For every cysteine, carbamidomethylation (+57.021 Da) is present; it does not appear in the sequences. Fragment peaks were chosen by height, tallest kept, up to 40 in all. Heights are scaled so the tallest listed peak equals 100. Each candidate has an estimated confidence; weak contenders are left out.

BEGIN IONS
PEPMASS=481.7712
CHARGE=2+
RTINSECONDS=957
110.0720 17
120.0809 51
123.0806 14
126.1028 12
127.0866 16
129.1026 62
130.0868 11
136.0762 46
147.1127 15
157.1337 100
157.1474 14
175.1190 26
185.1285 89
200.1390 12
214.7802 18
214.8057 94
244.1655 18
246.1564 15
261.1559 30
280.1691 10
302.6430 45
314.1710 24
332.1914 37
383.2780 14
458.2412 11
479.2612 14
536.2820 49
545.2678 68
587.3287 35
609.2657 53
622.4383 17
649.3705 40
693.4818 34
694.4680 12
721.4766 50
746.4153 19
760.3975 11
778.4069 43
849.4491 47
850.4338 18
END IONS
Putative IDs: {"IAELGFAGGK": "99%"}
Mods: none
Formula: C44H71N11O13
Backbone bonds with an ion: 8 of 9
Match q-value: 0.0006
Protein match: XS domain-containing protein (LOC100841373, I1H9I6)
Residues: 346-355
Taxon: Brachypodium distachyon
Measured neutral mass: 961.528 Da
Order not fixed by the main ion series: none
Assignments: 147.1127 = y1, 261.1559 = y3, 332.1914 = y4, 479.2612 = y5, 536.2820 = y6, 649.3705 = y7, 778.4069 = y8, 849.4491 = y9, 185.1285 = b2, 314.1710 = b3, 129.1026 = y1-H2O, 130.0868 = y1-NH3, 760.3975 = y8-H2O, 157.1337 = a2, 120.0809 = imm F

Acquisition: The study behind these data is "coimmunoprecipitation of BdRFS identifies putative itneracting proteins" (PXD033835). Sample from Brachypodium distachyon. Recorded for this sample: material: leaf; health: healthy; extract: co-immunoprecipitation eluate, in-gel trypsin digest. Protein cleavage by trypsin. Setup: Q Exactive HF, HCD.